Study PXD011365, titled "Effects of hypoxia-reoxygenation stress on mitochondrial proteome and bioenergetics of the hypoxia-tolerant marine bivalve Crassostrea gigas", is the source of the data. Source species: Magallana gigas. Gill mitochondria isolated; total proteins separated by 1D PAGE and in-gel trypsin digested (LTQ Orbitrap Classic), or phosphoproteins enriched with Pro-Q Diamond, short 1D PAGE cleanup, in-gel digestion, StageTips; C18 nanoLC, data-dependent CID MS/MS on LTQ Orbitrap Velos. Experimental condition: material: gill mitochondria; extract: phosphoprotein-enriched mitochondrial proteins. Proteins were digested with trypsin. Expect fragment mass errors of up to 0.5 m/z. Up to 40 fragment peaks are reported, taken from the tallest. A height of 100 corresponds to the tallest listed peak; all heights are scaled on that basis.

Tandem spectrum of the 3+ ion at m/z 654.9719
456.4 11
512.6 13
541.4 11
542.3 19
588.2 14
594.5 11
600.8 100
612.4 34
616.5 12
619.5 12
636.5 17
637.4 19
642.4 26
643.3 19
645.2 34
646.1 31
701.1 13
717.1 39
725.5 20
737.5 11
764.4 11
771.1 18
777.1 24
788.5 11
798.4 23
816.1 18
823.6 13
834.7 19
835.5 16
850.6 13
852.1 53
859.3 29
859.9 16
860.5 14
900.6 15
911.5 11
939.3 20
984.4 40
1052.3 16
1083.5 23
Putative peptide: YPGGDC(+57.02)SSDIWLAHTGVK (firm)
Molecular formula: C86H127N23O28S
Order taken from the database: G4-D5, C6-D9, H14-G16, V17-K18
Annotation: 541.4 y(5), 612.4 y(6), 725.5 y(7), 911.5 y(8), 456.4 y(8)++, 737.5 y(13)++, 823.6 y(15)++, 852.1 y(16)++, 900.6 y(17)++, 600.8 y(17)+++, 939.3 b(9), 1052.3 b(10), 859.3 b(16)++